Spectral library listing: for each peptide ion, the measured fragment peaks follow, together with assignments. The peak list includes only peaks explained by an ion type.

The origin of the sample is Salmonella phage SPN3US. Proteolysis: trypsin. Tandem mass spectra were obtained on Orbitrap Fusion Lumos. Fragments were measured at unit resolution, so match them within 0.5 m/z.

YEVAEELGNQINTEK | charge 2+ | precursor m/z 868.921
129.14 41 y1-H2O+
147.03 19 y1+
265.15 47 a2+
275.11 13 b2-H2O+
293.14 100 b2+
364.14 10 a3+
377.23 16 y3+
392.24 23 b3+
491.17 35 y4+
604.38 26 y5+
732.50 10 y6+
846.43 19 y7+
859.89 27 parent-H2O++
903.41 56 y8+
1016.48 29 y9+
1145.42 28 y10+
1345.57 13 y12+
ID confidence: 99%

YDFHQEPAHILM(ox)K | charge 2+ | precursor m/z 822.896
110.07 100 H immonium
120.21 18 F immonium
129.12 21 y1-H2O+
147.09 16 y1+
279.10 24 b2+
294.16 70 y2+
407.26 59 y3+
408.28 21 y3+ 13C
413.23 23 y7++
520.35 22 y4+
535.26 44 a4+
563.23 96 b4+
657.32 16 y5+
691.25 32 b5+
820.33 42 b6+
825.40 39 y7+
954.48 16 y8+
988.30 17 b8+
1125.46 14 b9+
ID confidence: 99%

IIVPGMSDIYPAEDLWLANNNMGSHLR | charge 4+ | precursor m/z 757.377
136.21 100 Y immonium
159.14 37 W immonium
175.18 27 y1+
199.21 60 a2+
227.25 82 b2+
298.24 26 a3+
557.30 20 y10++
569.34 35 y5+
700.35 23 y6+
707.03 19 y12++
751.70 24 b14++
813.40 20 b8+
926.47 20 b9+
928.39 19 y8+
969.62 54 y17++
1042.47 27 y9+
1113.46 34 y10+
ID confidence: 99%

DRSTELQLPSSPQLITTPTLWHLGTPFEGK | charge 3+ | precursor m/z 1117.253
129.06 22 y1-H2O+
147.06 16 y1+
204.18 22 y2+
254.09 22 b2-H2O+
333.14 18 y3+
472.33 14 b8++
577.34 46 y5+
589.31 17 b5+
702.27 22 b6+
720.47 33 b13++
735.30 27 y7+
736.28 16 y7+ 13C
777.14 47 b14++
830.31 53 b7+
831.37 33 b7+ 13C
848.43 32 y8+
915.39 19 a8+ or y25-H2O+++
943.41 100 b8+
944.38 70 b8+ 13C
985.49 17 y9+
1214.47 28 b11+
1215.52 16 b11+ 13C
ID confidence: 99%

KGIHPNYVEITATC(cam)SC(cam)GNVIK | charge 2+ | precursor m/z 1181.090
129.15 9 y1-H2O+
147.12 7 y1+
260.07 7 y2+
299.23 5 b3+
341.19 9 y3-H2O+
359.17 8 y3+
408.25 19 a4+
418.15 13 b4-H2O+
436.19 100 b4+
437.23 4 b4+ 13C
473.26 5 y4+
530.35 4 y5+
647.31 7 b6+
777.36 6 y7+
810.41 8 b7+
909.42 8 b8+
937.36 8 y8+
1001.75 9 b18++
1031.75 10 y18++
1038.40 20 y9+ or b9+
1109.42 9 y10+
1151.51 12 b10+
1210.45 7 y11+
ID confidence: 99%

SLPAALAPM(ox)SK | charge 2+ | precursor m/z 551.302
129.14 32 y1-H2O+
147.12 20 y1+
173.22 64 a2+
183.17 11 b2-H2O+
234.19 44 y2+
381.20 10 y3+
422.23 11 b5-H2O+
451.24 100 y9++
478.22 79 y4+
542.49 31 parent-H2O++
549.25 45 y5+
662.28 28 y6+
733.36 63 y7+
804.38 50 y8+
901.43 26 y9+
ID confidence: 99%